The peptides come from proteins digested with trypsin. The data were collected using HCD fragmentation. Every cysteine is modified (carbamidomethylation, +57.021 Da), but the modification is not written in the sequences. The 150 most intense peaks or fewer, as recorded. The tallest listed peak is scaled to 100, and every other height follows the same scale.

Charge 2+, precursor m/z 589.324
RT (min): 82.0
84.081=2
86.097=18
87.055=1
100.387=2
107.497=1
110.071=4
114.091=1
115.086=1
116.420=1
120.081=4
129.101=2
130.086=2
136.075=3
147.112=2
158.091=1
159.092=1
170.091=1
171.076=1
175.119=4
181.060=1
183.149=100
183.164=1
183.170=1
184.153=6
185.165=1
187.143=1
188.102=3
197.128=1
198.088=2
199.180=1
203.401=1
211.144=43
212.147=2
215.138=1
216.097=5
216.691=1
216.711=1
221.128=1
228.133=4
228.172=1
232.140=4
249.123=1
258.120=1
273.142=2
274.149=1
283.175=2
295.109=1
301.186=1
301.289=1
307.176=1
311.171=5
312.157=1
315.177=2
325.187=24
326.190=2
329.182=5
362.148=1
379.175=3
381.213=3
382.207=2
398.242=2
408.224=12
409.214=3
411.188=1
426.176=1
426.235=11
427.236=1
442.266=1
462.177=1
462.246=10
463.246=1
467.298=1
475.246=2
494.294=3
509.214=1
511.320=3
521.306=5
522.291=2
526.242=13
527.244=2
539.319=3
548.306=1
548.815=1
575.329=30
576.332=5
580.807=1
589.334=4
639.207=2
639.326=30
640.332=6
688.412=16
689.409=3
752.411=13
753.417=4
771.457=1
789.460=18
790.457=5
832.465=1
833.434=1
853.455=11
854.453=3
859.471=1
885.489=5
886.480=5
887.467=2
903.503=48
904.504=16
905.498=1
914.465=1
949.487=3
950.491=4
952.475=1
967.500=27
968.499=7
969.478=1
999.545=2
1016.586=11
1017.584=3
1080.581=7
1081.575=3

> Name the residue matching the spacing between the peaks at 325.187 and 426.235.
It works out to 101.048, which fits threonine (T) (residue mass 101.048).

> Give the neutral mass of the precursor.
Computed: 1176.633 Da. Method: (m/z − 1.00728) × 2.

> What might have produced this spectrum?
PLNTIIFM[Oxidation]GR
Probability: 99%

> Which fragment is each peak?
ion	m/z
y1 +R	175.119
y2 +G	232.140
y3 +M[Oxidation]	379.175
y4 +F	526.242
y5 +I	639.326
y6 +I	752.411
y7 +T	853.455
y8 +N	967.500
y9 +L	1080.581
b2 +PL	211.144
b3 +N	325.187
b4 +T	426.235
b5 +I	539.319
y1-NH3	158.091
y3-CH4SO	315.177
y3-NH3	362.148
y4-CH4SO	462.246
y4-NH3	509.214
y5-CH4SO	575.329
y6-CH4SO	688.412
y7-CH4SO	789.460
y8-CH4SO	903.503
y8-H2O	949.487
y8-H2O(2+)	475.246
y9-CH4SO	1016.586
b3-H2O	307.176
b4-H2O	408.224
b5-H2O	521.306
b5-NH3	522.291
a2	183.149
a4	398.242
a5	511.320
precursor-NH3(2+)	580.807
int TI-CO	187.143
int NT-CO	188.102
int TI-H2O	197.128
int NT-H2O	198.088
int TI	215.138
int NT	216.097
int LN	228.133
int FM[Oxidation]	295.109
int LNT-H2O	311.171
int LNT	329.182
int LNTI	442.266
immonium L/I	86.097
immonium N	87.055
immonium F	120.081
a2 isotope	184.153
b2 isotope	212.147
b3 isotope	326.190
b4 isotope	427.236
y4-CH4SO isotope	463.246
y4 isotope	527.244
y5-CH4SO isotope	576.332
y5 isotope	640.332
y6 isotope	753.417
y7-CH4SO isotope	790.457
y7 isotope	854.453
y8-CH4SO isotope	904.504
y8 isotope	968.499
y9-CH4SO isotope	1017.584
y9 isotope	1081.575

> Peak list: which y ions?
y1, y2, y3, y4, y5, y6, y7, y8 and y9.

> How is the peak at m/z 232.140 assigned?
m/z 232.140 corresponds to y2, i.e. the last 2 residues (GR), charge 1+.

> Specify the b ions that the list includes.
b2, b3, b4 and b5.